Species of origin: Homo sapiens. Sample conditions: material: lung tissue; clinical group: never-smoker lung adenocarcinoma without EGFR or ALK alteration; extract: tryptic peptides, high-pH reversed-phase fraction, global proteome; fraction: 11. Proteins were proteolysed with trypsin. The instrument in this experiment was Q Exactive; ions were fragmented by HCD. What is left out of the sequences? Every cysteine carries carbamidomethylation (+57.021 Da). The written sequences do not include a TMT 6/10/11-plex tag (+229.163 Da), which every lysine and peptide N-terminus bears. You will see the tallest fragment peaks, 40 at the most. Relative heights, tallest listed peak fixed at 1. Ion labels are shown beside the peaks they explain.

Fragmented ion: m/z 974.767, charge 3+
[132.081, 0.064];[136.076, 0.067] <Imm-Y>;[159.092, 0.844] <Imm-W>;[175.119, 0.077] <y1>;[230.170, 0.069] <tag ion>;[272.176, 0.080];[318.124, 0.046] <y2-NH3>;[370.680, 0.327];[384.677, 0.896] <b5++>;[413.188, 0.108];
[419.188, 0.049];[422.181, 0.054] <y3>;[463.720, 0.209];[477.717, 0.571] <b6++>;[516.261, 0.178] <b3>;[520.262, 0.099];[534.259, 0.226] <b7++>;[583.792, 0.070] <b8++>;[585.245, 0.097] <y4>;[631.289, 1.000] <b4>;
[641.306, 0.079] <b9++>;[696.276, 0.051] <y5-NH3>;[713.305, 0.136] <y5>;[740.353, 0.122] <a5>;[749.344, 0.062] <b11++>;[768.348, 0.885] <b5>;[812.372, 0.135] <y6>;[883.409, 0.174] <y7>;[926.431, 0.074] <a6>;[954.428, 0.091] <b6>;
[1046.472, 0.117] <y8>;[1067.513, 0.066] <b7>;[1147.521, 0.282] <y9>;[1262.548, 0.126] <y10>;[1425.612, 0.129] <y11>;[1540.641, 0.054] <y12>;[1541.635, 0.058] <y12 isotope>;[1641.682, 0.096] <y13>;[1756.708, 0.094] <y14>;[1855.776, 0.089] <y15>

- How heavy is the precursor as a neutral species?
  Evaluating 3 × (m/z − 1.00728) gives 2921.279 Da.

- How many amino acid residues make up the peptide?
  Length: 22 residues.

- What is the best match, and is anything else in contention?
  GNDDHWIVDTDYDTYAVQYSCR
Conf.: 99%

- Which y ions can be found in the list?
  y1, y3, y4, y5, y6, y7, y8, y9, y10, y11, y12, y13, y14 and y15.

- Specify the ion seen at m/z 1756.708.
  The identity of the m/z 1756.708 peak is y14: the last 14 residues (DTDYDTYAVQYSCR), charge 1+.